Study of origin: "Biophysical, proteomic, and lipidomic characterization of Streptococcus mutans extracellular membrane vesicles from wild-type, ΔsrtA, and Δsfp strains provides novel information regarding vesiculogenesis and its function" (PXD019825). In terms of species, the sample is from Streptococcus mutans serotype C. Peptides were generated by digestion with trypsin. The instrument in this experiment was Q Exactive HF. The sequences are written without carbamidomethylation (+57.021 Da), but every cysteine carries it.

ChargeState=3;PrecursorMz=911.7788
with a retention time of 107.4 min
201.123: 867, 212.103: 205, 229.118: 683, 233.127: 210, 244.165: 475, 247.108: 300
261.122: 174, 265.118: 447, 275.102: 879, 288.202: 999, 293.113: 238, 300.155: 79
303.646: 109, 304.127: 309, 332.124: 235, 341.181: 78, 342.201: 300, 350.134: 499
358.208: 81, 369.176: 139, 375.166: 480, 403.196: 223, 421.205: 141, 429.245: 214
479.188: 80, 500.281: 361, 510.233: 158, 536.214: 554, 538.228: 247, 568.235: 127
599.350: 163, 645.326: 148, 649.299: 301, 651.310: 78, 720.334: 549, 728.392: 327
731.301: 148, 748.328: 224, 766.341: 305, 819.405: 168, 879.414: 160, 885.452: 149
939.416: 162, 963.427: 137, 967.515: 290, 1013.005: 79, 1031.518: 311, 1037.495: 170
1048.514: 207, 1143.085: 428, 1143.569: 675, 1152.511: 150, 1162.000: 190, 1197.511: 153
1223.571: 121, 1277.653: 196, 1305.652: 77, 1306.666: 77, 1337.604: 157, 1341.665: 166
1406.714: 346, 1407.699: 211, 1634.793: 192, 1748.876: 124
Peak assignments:
244.165 y(2)
358.208 y(3)
429.245 y(4)
1406.714 y(12)
1013.005 y(17)++
293.113 b(2)
350.134 b(3)
341.181 y(3)-NH3
275.102 b(2)-H2O
332.124 b(3)-H2O
1197.511 b(10)-NH3
265.118 a(2)
375.166 internal PYN
403.196 internal EKY-H2O
421.205 internal EKY
538.228 internal PYNY
651.310 internal PYNYL
766.341 internal PYNYLD
Likeliest peptide: EYGVPYNYLDITEKYDELVANPK - secure
Modified residues: none; Elemental formula: C126H185N27O41; Precursor mass error: -2.8 ppm; Matched intensity: 30%; Bond coverage: 7 of 22; Protein: Ribonucleoside-diphosphate reductase (SMU_668c, Q8DV42); Organism: Streptococcus mutans; Order taken from the database: E1-Y2, V4-Y6, N7-I11, T12-V19, P22-K23
Probably co-isolated: DIIADSIEAAM[Oxidation]GGHNADAFVAIGGCDK [z=3] - b(2) 229.118, b(3) 342.201, y(4) 479.188, y(5) 536.214, y(6) 649.299, y(7) 720.334, y(8) 819.405, y(12) 1223.571, y(13) 1337.604